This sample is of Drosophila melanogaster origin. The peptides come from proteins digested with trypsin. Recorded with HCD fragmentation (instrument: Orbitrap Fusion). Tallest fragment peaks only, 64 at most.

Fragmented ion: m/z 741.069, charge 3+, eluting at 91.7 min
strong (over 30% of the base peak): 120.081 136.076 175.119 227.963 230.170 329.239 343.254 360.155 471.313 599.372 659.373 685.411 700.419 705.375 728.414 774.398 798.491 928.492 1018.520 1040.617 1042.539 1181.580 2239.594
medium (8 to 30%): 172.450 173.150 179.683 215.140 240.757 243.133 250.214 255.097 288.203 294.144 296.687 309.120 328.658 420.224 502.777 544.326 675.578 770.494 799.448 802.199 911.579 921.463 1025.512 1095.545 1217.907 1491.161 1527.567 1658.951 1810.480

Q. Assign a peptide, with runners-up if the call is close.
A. {"(tmt)-VPTTGIIEYPFDLEEIR": "99%"}

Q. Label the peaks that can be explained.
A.
- 175.12: y1
- 288.20: y2
- 659.37: y5
- 774.40: y6
- 921.46: y7
- 1018.52: y8
- 1181.58: y9
- 329.24: b1
- 685.41: b5
- 798.49: b6
- 911.58: b7
- 1040.62: b8
- 770.49: a6
- 360.16: int PFD
- 120.08: F immonium
- 136.08: Y immonium
- 230.17: cleaved tag

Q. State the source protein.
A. Isoform A of G protein alpha q subunit (Galphaq, P23625-2), residues 178 to 194.

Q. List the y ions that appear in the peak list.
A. y1, y2, y5, y6, y7, y8 and y9.